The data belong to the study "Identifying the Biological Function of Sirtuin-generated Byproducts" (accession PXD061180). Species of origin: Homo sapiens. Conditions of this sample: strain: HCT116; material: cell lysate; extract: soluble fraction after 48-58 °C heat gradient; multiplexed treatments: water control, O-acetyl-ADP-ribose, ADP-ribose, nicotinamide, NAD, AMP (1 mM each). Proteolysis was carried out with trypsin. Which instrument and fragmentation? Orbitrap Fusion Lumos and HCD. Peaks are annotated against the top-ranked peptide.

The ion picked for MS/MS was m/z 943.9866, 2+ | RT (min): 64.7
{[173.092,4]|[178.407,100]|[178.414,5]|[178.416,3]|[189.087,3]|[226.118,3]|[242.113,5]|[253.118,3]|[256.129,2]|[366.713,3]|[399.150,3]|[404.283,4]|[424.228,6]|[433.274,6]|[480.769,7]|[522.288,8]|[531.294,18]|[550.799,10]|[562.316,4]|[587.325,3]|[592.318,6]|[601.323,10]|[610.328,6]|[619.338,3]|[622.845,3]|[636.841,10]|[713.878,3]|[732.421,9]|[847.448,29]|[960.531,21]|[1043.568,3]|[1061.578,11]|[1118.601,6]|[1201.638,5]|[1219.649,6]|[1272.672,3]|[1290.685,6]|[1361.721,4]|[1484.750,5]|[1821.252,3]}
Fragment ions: 253.118: y2, 433.274: b1, 562.316: b2, 601.323: b3-H2O, 619.338: b3, 732.421: b4, 847.448: b5, 960.531: b6, 1043.568: b7-H2O, 1061.578: b7, 1118.601: b8, 1201.638: b9-H2O, 1219.649: b9, 1272.672: b10-H2O, 1290.685: b10, 1361.721: b11
Peptide call: (tmtpro)-QEGLDLTGTAATATSF - 0.99
Modifications: a TMTpro tag on the N-terminus
Intensity explained: 37%
Bonds covered: 12 of 15
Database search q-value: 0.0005
Organism: Homo sapiens
Measured neutral mass: 1885.959 Da
Specificity: one end was not made by the enzyme